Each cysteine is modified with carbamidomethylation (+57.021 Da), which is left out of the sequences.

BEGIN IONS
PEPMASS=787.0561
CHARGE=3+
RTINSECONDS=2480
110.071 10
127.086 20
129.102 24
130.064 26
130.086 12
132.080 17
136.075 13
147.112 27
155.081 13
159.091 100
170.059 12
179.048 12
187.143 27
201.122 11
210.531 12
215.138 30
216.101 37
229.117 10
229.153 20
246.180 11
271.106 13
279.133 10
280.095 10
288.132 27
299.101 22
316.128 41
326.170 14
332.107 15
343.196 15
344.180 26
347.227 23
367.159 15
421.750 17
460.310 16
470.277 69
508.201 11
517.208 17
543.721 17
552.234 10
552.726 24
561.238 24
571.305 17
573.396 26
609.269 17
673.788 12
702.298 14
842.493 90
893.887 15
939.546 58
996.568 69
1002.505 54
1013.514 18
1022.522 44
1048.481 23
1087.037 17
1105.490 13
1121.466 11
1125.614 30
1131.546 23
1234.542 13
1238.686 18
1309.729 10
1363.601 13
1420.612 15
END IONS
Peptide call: WESNTGHHTALEGPPGDILTVK - 90%
Precursor mass error: -5.9 ppm | Intensity explained: 73% | Bonds covered: 13 of 21 | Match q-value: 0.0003 | Protein match: Chitinase-3-like protein 1 (LOC116288313, A0A6P8H3L0) | Protein positions: 219-240 | Precursor neutral mass: 2358.146 Da | Residues the ladder does not order: S3-T9, P15-D17
Assigned peaks: 110.071: immonium H; 127.086: GP-CO internal; 129.102: y1-H2O; 130.086: y1-NH3; 147.112: y1; 155.081: GP internal; 159.091: immonium W; 187.143: LT-CO internal; 201.122: TV internal; 215.138: LT internal; 229.117: DI internal; 229.153: y2-NH3; 246.180: y2; 288.132: a2; 316.128: b2; 347.227: y3; 367.159: PPGD internal; 421.750: y8++; 460.310: y4; 470.277: y9++; 552.234: b10-H2O++; 552.726: b10-NH3++; 561.238: b10++; 573.396: y5; 609.269: b11-NH3++; 673.788: b12-NH3++; 702.298: b13-NH3++; 842.493: y8; 893.887: b17++; 939.546: y9; 996.568: y10; 1013.514: y20-H2O++; 1022.522: y20++; 1048.481: b20-H2O++; 1087.037: y21++; 1121.466: b10; 1125.614: y11; 1234.542: b11; 1238.686: y12; 1309.729: y13; 1363.601: b12; 1420.612: b13

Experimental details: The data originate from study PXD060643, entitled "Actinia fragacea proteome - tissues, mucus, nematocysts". The sample was prepared from Actinia fragacea. Recorded for this sample: extract: SDT buffer protein extract, trypsin digest. For digestion, trypsin was used. Instrument used: Q Exactive HF.